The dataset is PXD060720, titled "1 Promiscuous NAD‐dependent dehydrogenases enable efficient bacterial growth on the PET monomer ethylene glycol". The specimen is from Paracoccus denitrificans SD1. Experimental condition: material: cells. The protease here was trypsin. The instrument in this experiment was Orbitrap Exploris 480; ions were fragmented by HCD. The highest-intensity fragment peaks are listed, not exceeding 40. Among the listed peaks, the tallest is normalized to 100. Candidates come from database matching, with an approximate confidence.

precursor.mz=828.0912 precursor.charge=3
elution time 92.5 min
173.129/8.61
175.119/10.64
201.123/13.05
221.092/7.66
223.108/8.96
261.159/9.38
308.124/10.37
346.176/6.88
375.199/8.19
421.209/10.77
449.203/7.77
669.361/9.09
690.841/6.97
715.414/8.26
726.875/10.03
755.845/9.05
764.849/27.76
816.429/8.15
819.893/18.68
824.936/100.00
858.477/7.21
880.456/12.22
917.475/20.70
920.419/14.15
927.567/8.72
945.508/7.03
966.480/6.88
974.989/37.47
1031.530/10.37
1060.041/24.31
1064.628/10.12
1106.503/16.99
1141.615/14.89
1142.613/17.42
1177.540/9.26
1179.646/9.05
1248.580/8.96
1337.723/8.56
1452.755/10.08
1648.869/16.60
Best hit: LSYGLDGQPVDSAN[+0.9840]HVLNLLAER [confident]
Molecular formula: C108H172N30O37
Mass error: +0.7 ppm
Intensity explained: 69%
Bond coverage: 14 of 22
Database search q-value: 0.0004
From protein: TonB-dependent receptor (Pden_1368, A1B1S5)
Protein positions: 318-340
Stretches of unproven order: L1-S2, G7-Q8, P9-V10, S12-A13, V16-L17, N18-L20, A21-E22
What each peak is:
173.129 a2
175.119 y1
201.123 b2
221.092 int(YG)
308.124 int(SYG)
346.176 b3-H2O
375.199 y3
421.209 b4
449.203 int(YGLD)
669.361 y12^2
715.414 y6
726.875 y13^2
816.429 y15-NH3^2
824.936 y15^2
880.456 y16-NH3^2
917.475 y17^2
927.567 y8
966.480 y18-NH3^2
974.989 y18^2
1031.530 y19^2
1060.041 y20^2
1064.628 y9
1179.646 y10
1337.723 y12
1452.755 y13
1648.869 y15